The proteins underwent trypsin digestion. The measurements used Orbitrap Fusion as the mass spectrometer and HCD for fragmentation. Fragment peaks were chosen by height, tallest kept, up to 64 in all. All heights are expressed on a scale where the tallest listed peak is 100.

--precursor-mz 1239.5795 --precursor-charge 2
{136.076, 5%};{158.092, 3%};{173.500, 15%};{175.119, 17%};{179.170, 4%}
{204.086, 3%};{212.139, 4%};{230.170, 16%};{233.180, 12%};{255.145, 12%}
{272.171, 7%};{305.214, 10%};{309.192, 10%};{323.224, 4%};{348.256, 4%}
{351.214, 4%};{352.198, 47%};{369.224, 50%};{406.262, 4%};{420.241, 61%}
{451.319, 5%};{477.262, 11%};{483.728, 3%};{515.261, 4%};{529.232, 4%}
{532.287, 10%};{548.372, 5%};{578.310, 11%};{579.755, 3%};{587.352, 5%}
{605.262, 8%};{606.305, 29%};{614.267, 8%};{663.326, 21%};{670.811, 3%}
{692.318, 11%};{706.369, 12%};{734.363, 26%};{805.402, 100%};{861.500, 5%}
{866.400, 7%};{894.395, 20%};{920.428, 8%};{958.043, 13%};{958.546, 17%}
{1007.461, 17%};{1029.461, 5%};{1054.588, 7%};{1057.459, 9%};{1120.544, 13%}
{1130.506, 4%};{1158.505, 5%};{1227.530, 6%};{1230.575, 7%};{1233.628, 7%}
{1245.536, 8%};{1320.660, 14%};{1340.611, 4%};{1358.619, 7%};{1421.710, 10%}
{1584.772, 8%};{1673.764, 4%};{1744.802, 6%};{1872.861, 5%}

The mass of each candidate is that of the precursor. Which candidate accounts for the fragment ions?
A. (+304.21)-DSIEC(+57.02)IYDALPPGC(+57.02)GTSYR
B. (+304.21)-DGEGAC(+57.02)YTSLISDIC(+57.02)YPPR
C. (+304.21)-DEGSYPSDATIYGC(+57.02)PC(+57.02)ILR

B, peptide (+304.21)-DGEGAC(+57.02)YTSLISDIC(+57.02)YPPR. b and y ions matched to peaks: 2 for A, 26 for B and 4 for C.

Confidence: 0.99
Labelled peaks: imm Y (136.076) | y1-NH3 (158.092) | y1 (175.119) | y2-NH3 (255.145) | y2 (272.171) | intact tag (305.214) | y3-H2O (351.214) | y3-NH3 (352.198) | y3 (369.224) | b1 (420.241) | b2 (477.262) | y4-NH3 (515.261) | y4 (532.287) | a3 (578.310) | b3 (606.305) | b4 (663.326) | y5 (692.318) | a5 (706.369) | b5 (734.363) | y6 (805.402) | a6 (866.400) | b6 (894.395) | y7 (920.428) | y8 (1007.461) | a7 (1029.461) | b7 (1057.459) | y9 (1120.544) | a8 (1130.506) | b8 (1158.505) | b9-H2O (1227.530) | parent-H2O++ (1230.575) | y10 (1233.628) | b9 (1245.536) | y11 (1320.660) | b10-H2O (1340.611) | b10 (1358.619) | y12 (1421.710) | y13 (1584.772) | b13 (1673.764) | y14 (1744.802) | y16 (1872.861)